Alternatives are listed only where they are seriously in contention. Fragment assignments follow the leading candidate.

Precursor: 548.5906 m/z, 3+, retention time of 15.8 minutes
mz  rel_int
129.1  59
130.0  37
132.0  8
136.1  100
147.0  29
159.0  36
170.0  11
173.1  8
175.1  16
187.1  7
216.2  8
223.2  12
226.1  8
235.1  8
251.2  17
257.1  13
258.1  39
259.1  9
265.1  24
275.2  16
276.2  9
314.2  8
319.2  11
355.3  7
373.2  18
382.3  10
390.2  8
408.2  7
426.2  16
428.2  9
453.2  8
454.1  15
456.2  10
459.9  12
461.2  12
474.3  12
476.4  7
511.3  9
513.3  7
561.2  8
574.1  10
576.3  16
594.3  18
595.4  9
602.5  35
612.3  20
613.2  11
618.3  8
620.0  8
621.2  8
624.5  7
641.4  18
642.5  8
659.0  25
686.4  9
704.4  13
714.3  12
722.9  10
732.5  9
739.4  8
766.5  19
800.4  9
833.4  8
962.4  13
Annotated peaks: 175.1 y_1 +R; 373.2 y_3 +PT; 187.1 y_3 2+; 474.3 y_4 +T; 621.2 y_5 +M(ox); 251.2 b_2 +HL; 382.3 b_3 +M; 511.3 b_4 +E; 612.3 b_5 +T; 258.1 y_2-H2O; 456.2 y_4-H2O; 594.3 b_5-H2O; 223.2 a_2; 595.4 b_5-H2O iso1
Best candidate: HLMETPANEM(ox)TPTR (confidence 99%)
Mods: oxidation on M10
Molecular formula: C67H110N20O24S2
Explained intensity: 21%
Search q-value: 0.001
Measured neutral mass: 1642.750 Da
Residues whose order the peaks leave open: H1-L2, P6-E9, P12-T13

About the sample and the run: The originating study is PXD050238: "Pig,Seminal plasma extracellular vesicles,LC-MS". The sample was obtained from Sus scrofa domesticus. Conditions of this sample: strain: Yorkshire; material: seminal plasma extracellular vesicles; extract: ultracentrifugation-isolated vesicles, urea lysis, FASP trypsin digest. Digested with trypsin. These are HCD spectra acquired on Orbitrap Fusion. Fragment m/z values are accurate only to about 0.5.